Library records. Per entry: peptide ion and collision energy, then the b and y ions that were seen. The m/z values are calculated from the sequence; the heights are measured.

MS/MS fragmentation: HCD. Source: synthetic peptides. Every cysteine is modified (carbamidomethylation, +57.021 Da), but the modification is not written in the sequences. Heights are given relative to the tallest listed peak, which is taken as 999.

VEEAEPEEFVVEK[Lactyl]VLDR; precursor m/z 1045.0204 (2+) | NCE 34
175.119 294 y1+
229.118 449 b2+
290.146 61 y2+
358.161 223 b3+
403.230 89 y3+
429.198 110 b4+
502.298 89 y4+
558.241 15 b5+
702.414 156 y5+
766.404 13 y12++
831.457 177 y6+
930.525 287 y7+
1029.594 209 y8+
1176.662 220 y9+
1305.705 138 y10+
1434.747 74 y11+
1531.800 999 y12+
1660.843 65 y13+
1731.880 34 y14+

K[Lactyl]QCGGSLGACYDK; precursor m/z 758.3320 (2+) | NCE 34
147.113 381 y1+
262.140 298 y2+
329.182 999 b2+
425.203 312 y3+
546.234 350 b4+
713.292 262 y6+
970.430 317 y9+
1027.451 359 y10+

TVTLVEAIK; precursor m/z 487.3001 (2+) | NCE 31
147.113 150 y1+
201.123 581 b2+
260.197 76 y2+
302.171 81 b3+
331.234 122 y3+
336.718 4 y6++
460.277 124 y4+
514.324 6 b5+
559.345 253 y5+
672.429 154 y6+
773.477 999 y7+
827.487 2 b8+
872.545 16 y8+

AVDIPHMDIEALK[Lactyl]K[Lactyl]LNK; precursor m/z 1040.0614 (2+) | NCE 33
147.113 304 y1+
171.113 358 b2+
261.156 352 y2+
286.140 999 b3+
374.240 160 y3+
440.205 84 b8++
574.356 148 y4+
633.336 79 b6+
774.472 186 y5+
792.427 119 y12++
840.953 280 y13++
958.593 151 y7+
1121.530 83 b10+
1192.567 173 b11+
1200.720 103 y9+
1315.747 147 y10+
1446.787 331 y11+
1505.767 101 b13+
1680.899 244 y13+